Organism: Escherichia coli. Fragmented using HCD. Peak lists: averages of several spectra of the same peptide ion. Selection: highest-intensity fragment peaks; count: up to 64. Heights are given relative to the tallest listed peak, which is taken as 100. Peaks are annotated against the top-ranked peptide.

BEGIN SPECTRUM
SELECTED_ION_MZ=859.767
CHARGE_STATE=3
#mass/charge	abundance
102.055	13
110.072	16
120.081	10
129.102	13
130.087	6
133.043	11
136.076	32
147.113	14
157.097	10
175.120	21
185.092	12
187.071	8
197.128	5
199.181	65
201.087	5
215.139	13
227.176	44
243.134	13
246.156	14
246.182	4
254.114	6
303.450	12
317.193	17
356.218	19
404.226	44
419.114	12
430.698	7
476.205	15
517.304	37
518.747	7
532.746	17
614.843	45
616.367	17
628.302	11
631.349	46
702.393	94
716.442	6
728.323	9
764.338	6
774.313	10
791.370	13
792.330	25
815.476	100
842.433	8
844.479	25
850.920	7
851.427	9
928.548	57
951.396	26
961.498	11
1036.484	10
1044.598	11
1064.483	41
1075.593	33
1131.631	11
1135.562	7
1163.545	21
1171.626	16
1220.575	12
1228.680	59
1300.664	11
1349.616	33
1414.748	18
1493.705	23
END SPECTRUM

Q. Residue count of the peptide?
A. The peptide is 23 residues long.

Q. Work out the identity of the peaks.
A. y1 +K 147.113, y2 +V 246.182, y5 +GDV 517.304, y6 +V 616.367, y8 +EV 844.479, y10 +SI 1044.598, y11 +S 1131.631, y12 +P 1228.680, y12(2+) 614.843, y14 +GE 1414.748, b5 628.302, b6 +Y 791.370, b7 +C[Carbamidomethyl] 951.396, b7(2+) 476.205, b8 +L 1064.483, b8(2+) 532.746, b9 +V 1163.545, b10 +G 1220.575, b11 +E 1349.616, y1-H2O 129.102, y1-NH3 130.087, a8 1036.484, a9 1135.562, immonium E 102.055, immonium C(cam) 133.043, immonium Y 136.076

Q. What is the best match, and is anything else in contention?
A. NERLDYC[Carbamidomethyl]LVGEPSSIEVVGDVVK
Confidence: 99%
Runners-up: nothing close

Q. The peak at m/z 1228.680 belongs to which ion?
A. Peak at m/z 1228.680, assigned y12: the last 12 residues (PSSIEVVGDVVK), charge 1+.

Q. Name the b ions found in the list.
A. b5, b6, b7, b8, b9, b10 and b11.

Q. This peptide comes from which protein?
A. Succinyl-diaminopimelate desuccinylase (dapE, P0AED7), residues 152 to 174.